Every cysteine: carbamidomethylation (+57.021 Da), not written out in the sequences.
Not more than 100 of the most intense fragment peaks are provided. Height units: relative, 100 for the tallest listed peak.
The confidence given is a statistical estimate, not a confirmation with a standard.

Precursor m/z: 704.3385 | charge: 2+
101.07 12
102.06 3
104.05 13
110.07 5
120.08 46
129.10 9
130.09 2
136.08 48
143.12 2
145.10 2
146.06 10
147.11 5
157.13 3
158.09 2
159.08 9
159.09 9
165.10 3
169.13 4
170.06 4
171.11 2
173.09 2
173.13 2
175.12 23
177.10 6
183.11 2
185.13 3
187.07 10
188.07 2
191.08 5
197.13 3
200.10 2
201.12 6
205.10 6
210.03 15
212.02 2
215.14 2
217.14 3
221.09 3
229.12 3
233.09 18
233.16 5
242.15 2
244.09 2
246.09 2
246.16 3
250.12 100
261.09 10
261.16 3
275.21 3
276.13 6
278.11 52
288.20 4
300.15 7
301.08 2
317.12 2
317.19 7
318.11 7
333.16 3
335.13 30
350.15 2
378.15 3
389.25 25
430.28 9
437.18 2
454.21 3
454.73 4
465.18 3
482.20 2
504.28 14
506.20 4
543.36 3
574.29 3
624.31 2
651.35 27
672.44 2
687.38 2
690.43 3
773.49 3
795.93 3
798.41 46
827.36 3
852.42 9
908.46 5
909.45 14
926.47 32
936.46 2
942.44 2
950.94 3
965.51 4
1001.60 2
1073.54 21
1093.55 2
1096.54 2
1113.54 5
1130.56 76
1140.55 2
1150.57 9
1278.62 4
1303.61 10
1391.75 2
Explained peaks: {"y1": 175.12, "y2": 288.20, "y3": 389.25, "y4": 504.28, "y5": 651.35, "y6": 798.41, "y7": 926.47, "y8": 1073.54, "y9": 1130.56, "b2": 278.11, "b3": 335.13, "b4": 482.20, "y1-17": 158.09, "y7-18": 908.46, "y7-17": 909.45, "y7-18^2": 454.73, "y9-17": 1113.54, "b2-17": 261.09, "b3-18": 317.12, "b3-17": 318.11, "b4-17": 465.18, "a2": 250.12, "a4": 454.21, "int(GF-28)": 177.10, "int(TL-18)": 197.13, "int(GF)": 205.10, "int(TL)": 215.14, "int(YG)": 221.09, "int(FQ)": 276.13, "int(GFQ)": 333.16, "imm(Q)": 101.07, "imm(F)": 120.08, "imm(Y)": 136.08}
Likeliest peptide: NYGFQFFDTLR, 99%
Monoisotopic mass: 1406.6619 Da
Error: +0.4 ppm
Matched intensity: 68%
Backbone bonds with an ion: 9 of 10
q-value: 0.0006
Protein's organism: Cupriavidus necator

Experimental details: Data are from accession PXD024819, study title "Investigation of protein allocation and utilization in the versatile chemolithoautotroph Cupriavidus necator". The biological source of the sample is Cupriavidus necator H16. Sample details: strain: H16 (DSM 428); genome: GCA_000009285.2; material: whole cells; setting: chemostat steady state; medium: minimal medium, ammonium limitation (fructose carbon source); dilution rate: 0.20 per hour. Peptides were produced with trypsin as the protease. MS/MS on Q Exactive HF, fragmentation by HCD.